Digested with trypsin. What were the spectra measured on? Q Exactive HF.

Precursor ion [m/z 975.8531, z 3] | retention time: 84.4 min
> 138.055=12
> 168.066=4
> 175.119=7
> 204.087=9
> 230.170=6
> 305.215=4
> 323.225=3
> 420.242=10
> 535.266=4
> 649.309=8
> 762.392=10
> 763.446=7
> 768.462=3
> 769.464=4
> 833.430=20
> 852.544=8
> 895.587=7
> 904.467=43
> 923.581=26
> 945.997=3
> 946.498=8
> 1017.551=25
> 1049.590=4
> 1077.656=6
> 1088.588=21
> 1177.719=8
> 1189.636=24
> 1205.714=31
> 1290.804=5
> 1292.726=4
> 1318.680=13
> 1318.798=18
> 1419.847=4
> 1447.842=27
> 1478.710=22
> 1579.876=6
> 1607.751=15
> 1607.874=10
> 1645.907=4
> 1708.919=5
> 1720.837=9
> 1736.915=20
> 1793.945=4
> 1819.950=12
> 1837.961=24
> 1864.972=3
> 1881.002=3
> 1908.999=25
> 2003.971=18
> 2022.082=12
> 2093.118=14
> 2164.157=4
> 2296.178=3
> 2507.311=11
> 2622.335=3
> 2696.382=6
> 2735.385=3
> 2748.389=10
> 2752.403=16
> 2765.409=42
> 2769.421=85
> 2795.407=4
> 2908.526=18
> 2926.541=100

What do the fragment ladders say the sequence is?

The precursor's neutral mass is 2924.537 Da, given m/z 975.8531 and charge 3+.

y series from the C-terminal end, starting value H2O + H+ (19.018):
y1 175.119: +156.101 = R
y? 535.266: +360.147 = a stretch of undetermined residues
y? 649.309: +114.043 = N
y? 762.392: +113.083 = L/I
y? 833.430: +71.038 = A
y? 904.467: +71.037 = A
y? 1017.551: +113.084 = L/I
y? 1088.588: +71.037 = A
y? 1189.636: +101.048 = T
y? 1318.680: +129.044 = E
y? 1478.710: +160.030 = C(+57.02)
y? 1607.751: +129.041 = E
y? 1720.837: +113.086 = L/I
From the final y ion to the full peptide (MH+): 1204.71 = a stretch of undetermined residues

Reading from the N-terminal end, the b series starts at a proton (1.007):
b1 420.242: +419.235 = D with the terminal +304.21
b2 852.544: +432.302 = K(+304.21)
b3 923.581: +71.037 = A
b5 1077.656: +154.075 = a mass that would fit G + P
b6 1205.714: +128.058 = Q
b7 1318.798: +113.084 = L/I
b8 1447.842: +129.044 = E
b9 1607.874: +160.032 = C(+57.02)
b10 1736.915: +129.041 = E
b11 1837.961: +101.046 = T
b12 1908.999: +71.038 = A
b13 2022.082: +113.083 = L/I
b14 2093.118: +71.036 = A
b15 2164.157: +71.039 = A

These steps get as far as (+304.21)-DK(+304.21)A[gap 154.075]QLEC(+57.02)ETALAALN[gap 360.147]R, leaving the gaps open. Any L could be I.

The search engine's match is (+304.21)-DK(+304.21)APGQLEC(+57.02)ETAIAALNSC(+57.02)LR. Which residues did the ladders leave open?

The gap of 154.075 is PG, calculated 154.074.
The gap of 360.147 is SC(+57.02)L, calculated 360.147.
Whole peptide: calculated 2924.535 Da, measured 2924.537.

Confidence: high
Assigned peaks: [(904.467, "y8"), (1205.714, "b6"), (1447.842, "b8"), (923.581, "b3"), (1017.551, "y9"), (1908.999, "b12"), (1189.636, "y11"), (1837.961, "b11"), (1478.710, "y13"), (1088.588, "y10"), (1736.915, "b10"), (833.430, "y7"), (1318.798, "b7"), (1607.751, "y14"), (2093.118, "b14"), (1318.680, "y12"), (1819.950, "b11-H2O"), (2022.082, "b13"), (1607.874, "b9"), (420.242, "b1"), (762.392, "y6"), (1720.837, "y15"), (852.544, "b2"), (649.309, "y5"), (1177.719, "a6"), (946.498, "b12-NH3++"), (175.119, "y1"), (895.587, "a3"), (1579.876, "a9"), (1077.656, "b5"), (1708.919, "a10"), (1290.804, "a7"), (305.215, "cleaved tag"), (1419.847, "a8"), (2164.157, "b15"), (535.266, "y4"), (945.997, "b12-H2O++"), (1881.002, "a12")]